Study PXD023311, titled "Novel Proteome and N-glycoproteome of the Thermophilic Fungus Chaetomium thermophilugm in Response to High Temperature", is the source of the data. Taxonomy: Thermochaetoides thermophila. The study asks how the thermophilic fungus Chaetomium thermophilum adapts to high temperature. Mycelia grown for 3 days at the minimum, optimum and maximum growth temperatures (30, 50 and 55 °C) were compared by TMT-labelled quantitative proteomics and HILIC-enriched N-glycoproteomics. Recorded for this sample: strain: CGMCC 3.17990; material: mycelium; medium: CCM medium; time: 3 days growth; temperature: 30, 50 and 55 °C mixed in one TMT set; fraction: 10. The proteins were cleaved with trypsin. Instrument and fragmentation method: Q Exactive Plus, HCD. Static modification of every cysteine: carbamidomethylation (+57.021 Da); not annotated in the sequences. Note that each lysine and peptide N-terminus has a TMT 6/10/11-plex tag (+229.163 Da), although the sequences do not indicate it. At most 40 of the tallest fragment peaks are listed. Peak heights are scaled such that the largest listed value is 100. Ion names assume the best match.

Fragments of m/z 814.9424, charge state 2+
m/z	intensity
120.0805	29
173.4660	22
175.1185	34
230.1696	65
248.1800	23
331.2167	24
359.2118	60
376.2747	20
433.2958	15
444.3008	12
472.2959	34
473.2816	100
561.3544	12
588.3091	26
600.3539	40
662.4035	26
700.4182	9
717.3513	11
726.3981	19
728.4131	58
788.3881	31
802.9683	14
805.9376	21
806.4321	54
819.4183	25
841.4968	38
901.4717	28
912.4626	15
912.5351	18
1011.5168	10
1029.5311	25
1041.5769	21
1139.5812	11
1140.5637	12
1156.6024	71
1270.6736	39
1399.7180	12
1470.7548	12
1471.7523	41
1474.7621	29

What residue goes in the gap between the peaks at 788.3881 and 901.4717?
The gap amounts to 113.0836; the matching residue is leucine or isoleucine (L/I) at residue mass 113.0841.

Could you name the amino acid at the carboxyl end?
Residue: arginine (R).

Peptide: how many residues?
12 residues.

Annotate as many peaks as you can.
  175.1185 y1+
  473.2816 y4+
  588.3091 y5+
  717.3513 y6+
  788.3881 y7+
  901.4717 y8+
  1029.5311 y9+
  1270.6736 y11+
  359.2118 b1+
  472.2959 b2+
  600.3539 b3+
  728.4131 b4+
  841.4968 b5+
  912.5351 b6+
  1041.5769 b7+
  1156.6024 b8+
  1011.5168 y9-H2O+
  1140.5637 y10-NH3+
  1139.5812 b8-NH3+
  331.2167 a1+
  444.3008 a2+
  700.4182 a4+
  805.9376 precursor-H2O++
  806.4321 precursor-NH3++
  230.1696 whole tag

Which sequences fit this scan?
  ELQQLAEDLNAR (confident)

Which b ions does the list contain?
b1, b2, b3, b4, b5, b6, b7 and b8.

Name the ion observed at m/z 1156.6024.
The peak at m/z 1156.6024 belongs to b8+, i.e. the first 8 residues (ELQQLAED), charge 1+.

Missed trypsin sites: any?
Zero.

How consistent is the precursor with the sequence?
The mass error is -1.8 ppm, as the calculated m/z is 814.9439.